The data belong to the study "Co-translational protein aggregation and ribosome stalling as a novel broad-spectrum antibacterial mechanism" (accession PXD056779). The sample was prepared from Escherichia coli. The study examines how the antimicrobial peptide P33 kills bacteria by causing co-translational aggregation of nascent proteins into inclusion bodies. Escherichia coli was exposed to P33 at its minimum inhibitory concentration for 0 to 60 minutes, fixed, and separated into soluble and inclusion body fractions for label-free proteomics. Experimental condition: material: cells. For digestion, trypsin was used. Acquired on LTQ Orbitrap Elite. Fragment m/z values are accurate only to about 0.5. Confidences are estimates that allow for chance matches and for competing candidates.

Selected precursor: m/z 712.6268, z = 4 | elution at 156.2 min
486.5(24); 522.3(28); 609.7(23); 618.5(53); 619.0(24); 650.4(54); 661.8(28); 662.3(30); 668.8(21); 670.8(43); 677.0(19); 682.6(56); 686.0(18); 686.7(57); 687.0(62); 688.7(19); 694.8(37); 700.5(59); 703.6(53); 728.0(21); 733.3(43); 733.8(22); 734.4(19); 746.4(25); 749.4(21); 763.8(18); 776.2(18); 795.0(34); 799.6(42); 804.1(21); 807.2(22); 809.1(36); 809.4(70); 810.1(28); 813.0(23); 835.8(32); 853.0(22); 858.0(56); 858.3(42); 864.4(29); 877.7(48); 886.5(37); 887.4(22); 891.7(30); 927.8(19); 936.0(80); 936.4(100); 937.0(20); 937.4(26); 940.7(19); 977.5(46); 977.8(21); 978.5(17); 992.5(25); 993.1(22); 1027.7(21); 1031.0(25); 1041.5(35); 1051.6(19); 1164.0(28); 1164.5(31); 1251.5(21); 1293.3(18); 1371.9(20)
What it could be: {"ASDVKDSSLRVPN(deam)GVSGTVIDVQVFTR": "probable"}
Mods: deamidation on N13
Molecular formula: C122H203N35O43
Monoisotopic mass: 2846.4774 Da
Precursor mass error: +0.2 ppm
Bonds covered: 12 of 26
Protein match: DNA-directed RNA polymerase subunit beta (rpoB, P0A8V4)
Organism: Escherichia coli
Measured neutral mass: 2846.478 Da
Residues the ladder does not order: A1-S8, L9-N13, G14-V15, S16-G17, T26-R27
Fragment ions:
486.5(24) [?]; 522.3(28) [y4]; 609.7(23) [?]; 618.5(53) [?]; 619.0(24) [?]; 650.4(54) [y5]; 661.8(28) [?]; 662.3(30) [b20 3+]; 668.8(21) [?]; 670.8(43) [?]; 677.0(19) [b13-H2O 2+]; 682.6(56) [?]; 686.0(18) [b13 2+]; 686.7(57) [?]; 687.0(62) [y19 3+]; 688.7(19) [?]; 694.8(37) [?]; 700.5(59) [b21 3+]; 703.6(53) [?]; 728.0(21) [?]; 733.3(43) [?]; 733.8(22) [?]; 734.4(19) [?]; 746.4(25) [?]; 749.4(21) [y6]; 763.8(18) [b15 2+]; 776.2(18) [?]; 795.0(34) [?]; 799.6(42) [?]; 804.1(21) [?]; 807.2(22) [?]; 809.1(36) [?]; 809.4(70) [b24 3+]; 810.1(28) [?]; 813.0(23) [?]; 835.8(32) [b17 2+]; 853.0(22) [?]; 858.0(56) [?]; 858.3(42) [b25 3+]; 864.4(29) [y7]; 877.7(48) [?]; 886.5(37) [b18 2+]; 887.4(22) [?]; 891.7(30) [?]; 927.8(19) [?]; 936.0(80) [?]; 936.4(100) [b19 2+]; 937.0(20) [?]; 937.4(26) [?]; 940.7(19) [?]; 977.5(46) [y8]; 977.8(21) [?]; 978.5(17) [?]; 992.5(25) [b20 2+]; 993.1(22) [?]; 1027.7(21) [?]; 1031.0(25) [?]; 1041.5(35) [?]; 1051.6(19) [?]; 1164.0(28) [b23 2+]; 1164.5(31) [?]; 1251.5(21) [?]; 1293.3(18) [?]; 1371.9(20) [?]